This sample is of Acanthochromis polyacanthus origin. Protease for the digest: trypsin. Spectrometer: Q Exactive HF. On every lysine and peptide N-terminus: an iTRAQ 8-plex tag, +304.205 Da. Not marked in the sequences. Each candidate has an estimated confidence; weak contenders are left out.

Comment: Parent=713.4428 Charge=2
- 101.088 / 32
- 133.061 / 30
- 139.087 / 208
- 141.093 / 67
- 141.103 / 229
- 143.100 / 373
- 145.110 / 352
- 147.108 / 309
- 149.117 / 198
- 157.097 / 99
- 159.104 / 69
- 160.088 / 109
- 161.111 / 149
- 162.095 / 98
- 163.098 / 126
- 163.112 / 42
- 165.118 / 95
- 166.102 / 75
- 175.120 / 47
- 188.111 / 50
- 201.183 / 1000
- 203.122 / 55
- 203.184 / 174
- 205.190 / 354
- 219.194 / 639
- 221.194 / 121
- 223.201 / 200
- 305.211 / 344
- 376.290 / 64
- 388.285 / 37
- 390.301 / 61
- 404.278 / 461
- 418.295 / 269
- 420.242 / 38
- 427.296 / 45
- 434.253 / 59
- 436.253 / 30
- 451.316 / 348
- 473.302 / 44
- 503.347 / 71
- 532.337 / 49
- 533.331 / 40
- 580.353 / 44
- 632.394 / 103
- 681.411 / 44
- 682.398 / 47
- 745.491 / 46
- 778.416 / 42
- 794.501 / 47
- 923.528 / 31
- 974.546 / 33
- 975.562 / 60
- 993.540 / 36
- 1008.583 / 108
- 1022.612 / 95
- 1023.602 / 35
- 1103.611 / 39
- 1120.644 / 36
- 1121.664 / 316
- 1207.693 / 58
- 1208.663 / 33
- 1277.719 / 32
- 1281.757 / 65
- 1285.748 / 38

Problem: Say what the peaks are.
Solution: y1 451.316, y2 580.353, y3 681.411, y4 794.501, y5 923.528, y6 1022.612, b1 404.278, b2 503.347, b3 632.394, b4 745.491, b6 975.562, a1 376.290, tag ion 305.211

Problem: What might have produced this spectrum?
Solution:
1) VVELTEK (prob. 0.99)

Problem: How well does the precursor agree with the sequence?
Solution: The calculated m/z comes out at 713.4423, for an error of +0.7 ppm.

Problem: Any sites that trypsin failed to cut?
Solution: No missed sites.

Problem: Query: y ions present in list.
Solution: y1, y2, y3, y4, y5 and y6.

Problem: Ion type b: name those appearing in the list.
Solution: b1, b2, b3, b4 and b6.